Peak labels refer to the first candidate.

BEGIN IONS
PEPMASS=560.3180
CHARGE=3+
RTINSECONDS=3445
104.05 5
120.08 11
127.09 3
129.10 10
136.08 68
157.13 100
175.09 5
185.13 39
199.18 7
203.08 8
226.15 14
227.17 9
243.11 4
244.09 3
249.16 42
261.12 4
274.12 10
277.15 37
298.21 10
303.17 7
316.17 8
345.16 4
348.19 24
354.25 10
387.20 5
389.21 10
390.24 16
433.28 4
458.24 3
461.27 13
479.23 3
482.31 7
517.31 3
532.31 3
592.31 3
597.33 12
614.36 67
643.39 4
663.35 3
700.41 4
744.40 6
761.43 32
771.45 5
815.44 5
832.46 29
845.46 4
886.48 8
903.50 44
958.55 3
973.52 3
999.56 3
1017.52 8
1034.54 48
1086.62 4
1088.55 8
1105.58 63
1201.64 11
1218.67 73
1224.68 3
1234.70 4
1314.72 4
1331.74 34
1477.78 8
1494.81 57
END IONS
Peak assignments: 261.12 = y2 | 389.21 = y3 | 517.31 = y4 | 614.36 = y5 | 761.43 = y6 | 832.46 = y7 | 903.50 = y8 | 1034.54 = y9 | 1105.58 = y10 | 1218.67 = y11 | 1331.74 = y12 | 1494.81 = y13 | 185.13 = b2 | 348.19 = b3 | 461.27 = b4 | 243.11 = y2-H2O | 244.09 = y2-NH3 | 597.33 = y5-NH3 | 744.40 = y6-NH3 | 815.44 = y7-NH3 | 886.48 = y8-NH3 | 1017.52 = y9-NH3 | 1088.55 = y10-NH3 | 1201.64 = y11-NH3 | 1314.72 = y12-NH3 | 1477.78 = y13-NH3 | 157.13 = a2 | 433.28 = a4 | 175.09 = internal AM-CO | 199.18 = internal LL-CO | 203.08 = internal AM | 226.15 = internal PK | 227.17 = internal LL | 249.16 = internal IY-CO | 274.12 = internal AMA | 277.15 = internal IY | 298.21 = internal LLA | 316.17 = internal LAM | 345.16 = internal AMAA | 354.25 = internal PKK | 387.20 = internal LAMA | 390.24 = internal IYL | 482.31 = internal PKKQ | 104.05 = Imm-M | 120.08 = Imm-F | 136.08 = Imm-Y
Sequence: AIYLLAMAAFPKKQN
Chance of being right: 0.99
Molecular formula: C79H127N19O19S
Bond coverage: 12 of 14
Organism: Mus musculus
Neutral mass: 1677.932 Da
Residues the ladder does not order: A1-I2, Q14-N15

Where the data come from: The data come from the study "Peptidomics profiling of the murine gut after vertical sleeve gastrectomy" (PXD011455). The sample was obtained from Mus musculus. Sample details: extract: 80% acetonitrile supernatant, HLB solid phase extraction, reduced and alkylated peptides. Which protease was used? None; the peptides were measured undigested. Note that the instrument was Q Exactive.